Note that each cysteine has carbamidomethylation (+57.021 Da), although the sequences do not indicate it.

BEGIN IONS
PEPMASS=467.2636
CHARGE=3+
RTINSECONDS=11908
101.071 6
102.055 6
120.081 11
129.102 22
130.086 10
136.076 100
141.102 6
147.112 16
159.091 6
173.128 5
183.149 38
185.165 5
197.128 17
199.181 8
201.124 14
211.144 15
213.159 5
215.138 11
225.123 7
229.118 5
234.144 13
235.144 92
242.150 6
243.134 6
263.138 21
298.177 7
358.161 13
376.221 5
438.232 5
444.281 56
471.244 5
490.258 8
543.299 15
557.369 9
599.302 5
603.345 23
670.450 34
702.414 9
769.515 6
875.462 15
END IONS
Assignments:
mz,ion
147.112,y1+
376.221,y3+
490.258,y4+
603.345,y5+
702.414,y6+
243.134,b2+
358.161,b3+
471.244,b4+
599.302,b5+
129.102,y1-H2O+
130.086,y1-NH3+
225.123,b2-H2O+
215.138,a2+
101.071,immonium Q
102.055,immonium E
What it could be:
  IEDLQVVLNQTK: 99%
PTMs: none
Molecular formula: C61H106N16O21
Calculated mass: 1398.7718 Da
Explained intensity: 23%
Bond coverage: 9 of 11
Apparently also in the isolation window: YVLLPLSK [z=2] - y2+ 234.144, b2+ 263.138, y4+ 444.281, y5+ 557.369, y6+ 670.450, y7+ 769.515

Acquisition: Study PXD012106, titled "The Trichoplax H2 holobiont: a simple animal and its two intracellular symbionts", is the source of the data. Species of origin: Trichoplax sp. H2. Experimental condition: material: whole animals. The peptides come from proteins digested with trypsin. Mass spectrometer Q Exactive, fragmentation HCD.